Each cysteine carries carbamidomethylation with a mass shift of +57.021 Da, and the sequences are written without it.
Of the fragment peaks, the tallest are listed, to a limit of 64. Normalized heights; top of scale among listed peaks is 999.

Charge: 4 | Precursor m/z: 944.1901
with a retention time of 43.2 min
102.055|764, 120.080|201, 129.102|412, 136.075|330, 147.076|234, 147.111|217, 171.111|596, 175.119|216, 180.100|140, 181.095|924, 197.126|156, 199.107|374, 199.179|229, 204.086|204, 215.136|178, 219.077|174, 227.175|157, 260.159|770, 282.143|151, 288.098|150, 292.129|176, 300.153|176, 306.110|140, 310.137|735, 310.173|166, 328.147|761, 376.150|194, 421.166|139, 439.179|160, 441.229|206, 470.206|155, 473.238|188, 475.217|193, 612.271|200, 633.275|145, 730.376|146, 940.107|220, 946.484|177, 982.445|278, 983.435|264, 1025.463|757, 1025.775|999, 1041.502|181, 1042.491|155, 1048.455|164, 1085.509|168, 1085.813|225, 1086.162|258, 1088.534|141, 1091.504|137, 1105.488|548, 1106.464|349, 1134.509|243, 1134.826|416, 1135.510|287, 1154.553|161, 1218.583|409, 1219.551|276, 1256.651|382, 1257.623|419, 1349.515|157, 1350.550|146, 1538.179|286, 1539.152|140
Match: LM[Oxidation]DVHGDYSAEDVGVKVDRPADEMAVEEPTEIIGA
Chance of being right: 90%
Modifications: oxidation on M2
Molecular formula: C160H253N41O60S2
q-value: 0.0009
Neutral mass: 3772.731 Da
Order not fixed by the main ion series: L1-D3, G6-D12, V13-E27, P29-T30, G34-A35
Peaks accounted for:
y3+: 260.16
E immonium: 102.06
b28+++: 1025.46
Y immonium: 136.08
b27+++: 982.45
b31+++: 1134.51
y2+: 147.08
b5+: 612.27
b3+: 376.15
b4+: 475.22
y22-H2O++: 1154.55
b12+: 1349.52
b2-CH4SO+: 197.13
b30+++: 1091.50

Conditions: Species: Arabidopsis thaliana. Sample conditions: strain: Col-0; material: seedling nuclei; time: 15-day-old seedlings; medium: MS medium with 1% sucrose; extract: nuclear protein extract. Peptides were produced with trypsin as the protease. Which instrument? Q Exactive Plus.